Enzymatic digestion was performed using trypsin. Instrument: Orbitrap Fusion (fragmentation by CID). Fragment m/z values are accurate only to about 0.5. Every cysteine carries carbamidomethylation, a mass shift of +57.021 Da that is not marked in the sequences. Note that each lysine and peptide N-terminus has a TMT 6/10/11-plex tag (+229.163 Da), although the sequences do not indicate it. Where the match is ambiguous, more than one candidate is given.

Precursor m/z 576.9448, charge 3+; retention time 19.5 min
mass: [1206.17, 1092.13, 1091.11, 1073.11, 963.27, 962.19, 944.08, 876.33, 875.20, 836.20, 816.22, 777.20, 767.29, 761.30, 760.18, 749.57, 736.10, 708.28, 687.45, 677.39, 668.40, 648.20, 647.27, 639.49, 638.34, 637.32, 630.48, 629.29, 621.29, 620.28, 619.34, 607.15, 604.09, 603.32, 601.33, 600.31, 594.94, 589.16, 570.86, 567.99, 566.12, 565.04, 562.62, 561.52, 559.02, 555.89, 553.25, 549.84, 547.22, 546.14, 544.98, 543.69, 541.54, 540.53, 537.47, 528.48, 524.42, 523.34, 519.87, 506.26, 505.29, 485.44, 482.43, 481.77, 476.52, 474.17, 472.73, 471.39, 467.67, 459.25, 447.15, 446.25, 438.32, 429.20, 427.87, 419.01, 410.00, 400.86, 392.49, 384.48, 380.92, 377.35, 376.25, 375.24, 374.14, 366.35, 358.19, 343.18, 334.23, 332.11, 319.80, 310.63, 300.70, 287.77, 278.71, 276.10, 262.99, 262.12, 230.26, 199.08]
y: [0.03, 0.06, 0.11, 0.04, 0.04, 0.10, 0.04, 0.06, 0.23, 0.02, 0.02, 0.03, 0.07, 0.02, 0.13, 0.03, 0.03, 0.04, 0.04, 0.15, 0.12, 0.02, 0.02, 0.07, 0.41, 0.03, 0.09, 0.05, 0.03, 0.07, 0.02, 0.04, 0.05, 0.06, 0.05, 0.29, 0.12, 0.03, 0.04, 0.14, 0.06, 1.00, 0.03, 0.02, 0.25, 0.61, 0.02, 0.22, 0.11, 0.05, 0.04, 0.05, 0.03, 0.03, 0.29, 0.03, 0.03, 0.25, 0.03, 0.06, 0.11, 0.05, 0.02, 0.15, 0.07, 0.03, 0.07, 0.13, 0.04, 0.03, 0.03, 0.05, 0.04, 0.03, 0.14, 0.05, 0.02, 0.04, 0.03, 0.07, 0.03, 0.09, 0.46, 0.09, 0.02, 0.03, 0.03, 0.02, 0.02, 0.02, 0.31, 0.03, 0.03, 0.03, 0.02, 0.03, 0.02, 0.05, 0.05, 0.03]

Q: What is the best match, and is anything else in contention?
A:
1. QIECDSEDM[Oxidation]K | 99%

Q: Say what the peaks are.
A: 319.80: y(3)++, 376.25: y(1)+, 377.35: y(1)+ iso1, 427.87: y(5)++, 471.39: b(2)+, 481.77: b(6)++, 505.29: y(2)-H2O+, 523.34: y(2)+, 524.42: y(2)+ iso1, 537.47: b(7)-H2O++, 565.04: y(7)++, 594.94: b(8)-H2O++, 600.31: b(3)+, 601.33: b(3)+ iso1, 638.34: y(3)+, 639.49: y(3)+ iso1, 668.40: b(9)-H2O++, 677.39: b(9)++ or y(9)-H2O++, 760.18: b(4)+, 761.30: b(4)+ iso1, 767.29: y(4)+, 875.20: b(5)+, 876.33: b(5)+ iso1, 962.19: b(6)+, 963.27: b(6)+ iso1

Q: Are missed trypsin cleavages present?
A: Missed sites: 0.

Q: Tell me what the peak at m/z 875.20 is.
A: The peak at m/z 875.20 belongs to b(5)+, i.e. the first 5 residues (QIECD), charge 1+.